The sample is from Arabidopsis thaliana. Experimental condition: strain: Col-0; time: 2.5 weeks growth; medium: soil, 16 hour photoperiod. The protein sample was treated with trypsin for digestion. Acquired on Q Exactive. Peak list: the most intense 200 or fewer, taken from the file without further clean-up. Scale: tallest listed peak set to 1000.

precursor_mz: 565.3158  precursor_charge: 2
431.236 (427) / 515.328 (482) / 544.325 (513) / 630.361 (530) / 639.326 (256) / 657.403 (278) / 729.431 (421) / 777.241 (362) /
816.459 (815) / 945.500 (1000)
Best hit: ALESVDGALVR, probability 0.99
Modifications: none
Molecular formula: C48H84N14O17
Explained intensity: 64%
Bond coverage: 5 of 10
Observed mass: 1128.617 Da
Order not shown by the fragments: A1-L2, G7-R11
Assigned peaks:
945.50	y9
816.46	y8
630.36	y6
515.33	y5
729.43	y7